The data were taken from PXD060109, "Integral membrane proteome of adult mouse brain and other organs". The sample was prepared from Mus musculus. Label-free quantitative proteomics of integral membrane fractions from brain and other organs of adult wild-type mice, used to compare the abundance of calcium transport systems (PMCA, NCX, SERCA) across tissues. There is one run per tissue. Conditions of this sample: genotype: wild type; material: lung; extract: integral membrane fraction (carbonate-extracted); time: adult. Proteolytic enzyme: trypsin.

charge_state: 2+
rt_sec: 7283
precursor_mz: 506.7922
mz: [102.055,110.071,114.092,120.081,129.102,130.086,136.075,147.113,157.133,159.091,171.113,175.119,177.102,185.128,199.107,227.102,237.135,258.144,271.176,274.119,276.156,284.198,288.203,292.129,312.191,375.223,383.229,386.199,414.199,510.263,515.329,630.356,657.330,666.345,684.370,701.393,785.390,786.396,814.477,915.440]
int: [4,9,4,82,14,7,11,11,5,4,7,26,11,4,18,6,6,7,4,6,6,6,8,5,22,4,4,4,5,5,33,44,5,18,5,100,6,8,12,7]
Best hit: [+27.9949]-GLLADNLIR
Chance of being right: 0.90
Competing matches: none found
Modified residues: formylation on the N-terminus
Formula: C44H77N13O14
Monoisotopic mass: 1011.5713 Da
Mass error: -1.4 ppm
Backbone bonds with an ion: 6 of 8
Stretches of unproven order: G1-L2, N6-L7
Peak assignments:
* 157.133 = internal LA-CO
* 171.113 = a2+
* 175.119 = y1+
* 185.128 = internal LA
* 199.107 = b2+
* 271.176 = y2-NH3+
* 284.198 = a3+
* 288.203 = y2+
* 312.191 = b3+
* 383.229 = b4+
* 414.199 = internal LADN
* 515.329 = y4+
* 630.356 = y5+
* 684.370 = y6-NH3+
* 701.393 = y6+
* 814.477 = y7+